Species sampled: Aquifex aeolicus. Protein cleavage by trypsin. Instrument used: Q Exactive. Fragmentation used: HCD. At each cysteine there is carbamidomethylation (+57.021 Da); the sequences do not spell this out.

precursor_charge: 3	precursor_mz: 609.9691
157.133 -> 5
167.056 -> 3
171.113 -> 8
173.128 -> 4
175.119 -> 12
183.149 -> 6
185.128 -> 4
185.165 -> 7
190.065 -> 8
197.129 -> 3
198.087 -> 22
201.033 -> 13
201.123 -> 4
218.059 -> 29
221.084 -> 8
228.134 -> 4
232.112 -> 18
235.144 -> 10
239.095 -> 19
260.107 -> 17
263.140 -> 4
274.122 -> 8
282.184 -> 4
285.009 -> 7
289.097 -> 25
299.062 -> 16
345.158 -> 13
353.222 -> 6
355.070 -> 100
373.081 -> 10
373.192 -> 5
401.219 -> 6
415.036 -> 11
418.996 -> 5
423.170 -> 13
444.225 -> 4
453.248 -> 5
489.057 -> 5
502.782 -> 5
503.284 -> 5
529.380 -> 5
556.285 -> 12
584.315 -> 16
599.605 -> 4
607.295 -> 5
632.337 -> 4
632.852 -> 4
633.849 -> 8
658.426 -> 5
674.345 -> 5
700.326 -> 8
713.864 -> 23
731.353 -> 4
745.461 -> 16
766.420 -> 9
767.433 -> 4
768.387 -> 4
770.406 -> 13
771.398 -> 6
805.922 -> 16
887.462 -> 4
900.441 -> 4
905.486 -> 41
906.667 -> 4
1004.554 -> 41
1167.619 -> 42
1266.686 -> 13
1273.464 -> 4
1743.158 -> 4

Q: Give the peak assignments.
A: 175.119 y1, 529.380 y4, 658.426 y5, 745.461 y6, 905.486 y7, 453.248 y7++, 1004.554 y8, 502.782 y8++, 1167.619 y9, 584.315 y9++, 1266.686 y10, 633.849 y10++, 713.864 y11++, 770.406 y12++, 805.922 y13++, 218.059 b2, 289.097 b3, 190.065 a2, 157.133 int AL-CO, 185.128 int AL, 232.112 int CV-CO, 235.144 int VY-CO, 260.107 int CV, 263.140 int VY, 274.122 int LC, 345.158 int CAL, 373.192 int LCV, 423.170 int CVY, 444.225 int ALCV, 503.284 y8++ iso1

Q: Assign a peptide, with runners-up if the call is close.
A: GCALCVYVCSELLKR (very strong, 99%)